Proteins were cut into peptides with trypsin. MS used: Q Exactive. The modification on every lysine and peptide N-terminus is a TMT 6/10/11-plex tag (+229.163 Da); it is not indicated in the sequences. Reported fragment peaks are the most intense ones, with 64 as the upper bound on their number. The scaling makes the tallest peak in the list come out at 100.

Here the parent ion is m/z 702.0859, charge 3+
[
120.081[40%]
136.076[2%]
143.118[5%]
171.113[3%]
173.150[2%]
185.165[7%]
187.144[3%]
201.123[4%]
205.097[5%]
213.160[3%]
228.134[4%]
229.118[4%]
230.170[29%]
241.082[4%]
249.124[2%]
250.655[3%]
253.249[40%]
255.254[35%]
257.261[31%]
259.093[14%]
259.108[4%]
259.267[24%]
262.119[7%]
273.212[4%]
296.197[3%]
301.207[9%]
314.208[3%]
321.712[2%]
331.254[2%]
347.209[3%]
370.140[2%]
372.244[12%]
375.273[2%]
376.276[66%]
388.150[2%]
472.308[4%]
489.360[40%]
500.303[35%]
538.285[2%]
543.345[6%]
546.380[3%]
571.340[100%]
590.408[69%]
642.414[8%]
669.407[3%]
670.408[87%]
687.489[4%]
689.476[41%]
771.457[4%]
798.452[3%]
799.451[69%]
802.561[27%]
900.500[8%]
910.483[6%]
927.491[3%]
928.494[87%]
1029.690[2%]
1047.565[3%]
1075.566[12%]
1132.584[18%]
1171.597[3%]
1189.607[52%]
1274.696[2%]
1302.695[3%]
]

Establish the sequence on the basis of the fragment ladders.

The precursor, m/z 702.0859 with charge state 3+, has neutral mass 2103.236 Da.

Beginning at water plus a proton (19.018), read the y ions from the C-terminus:
y1 376.276: +357.258 = K(+229.16)
y2 489.360: +113.084 = L/I
y3 590.408: +101.048 = T
y4 689.476: +99.068 = V
y5 802.561: +113.085 = L/I
y 1029.690: +227.129 = tentatively A + R, or L/I + N, or Q + V, order unknown
From the last y ion to the whole peptide (MH+): 1074.55 = unidentified residues

b series, read from the N-terminus, starting from a proton (1.007):
b1 301.207: +300.200 = A with the terminal +229.16
b2 372.244: +71.037 = A
b3 500.303: +128.059 = Q
b4 571.340: +71.037 = A
b5 670.408: +99.068 = V
b6 799.451: +129.043 = E
b7 928.494: +129.043 = E
b8 1075.566: +147.072 = F
b9 1132.584: +57.018 = G
b10 1189.607: +57.023 = G
b11 1302.695: +113.088 = L/I

The sequence assigned to this spectrum is AAQAVEEFGGILVTLK, and its computed mass is 2103.235 Da. The masses do not tell L from I, so that choice is not read from the ladders.

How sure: 0.99
Assigned peaks: b4 571.340, b7 928.494, b5 670.408, b6 799.451, y3 590.408, y1 376.276, b10 1189.607, y4 689.476, F immonium 120.081, y2 489.360, b3 500.303, intact tag 230.170, y5 802.561, b9 1132.584, internal-EE 259.093, b8 1075.566, b2 372.244, b1 301.207, a5 642.414, a7 900.500, internal-FGG 262.119, internal-LV-CO 185.165, a4 543.345, b7-H2O 910.483, internal-FG 205.097, internal-AV-CO 143.118, a6 771.457, internal-EE-H2O 241.082, a3 472.308, internal-VT 201.123, internal-VE 229.118, internal-GGI 228.134, a1 273.212, a8 1047.565, b11 1302.695, b10-H2O 1171.597, internal-LV 213.160, internal-LVT-H2O 296.197, internal-AV 171.113, internal-LVT 314.208, y8 1029.690, a11 1274.696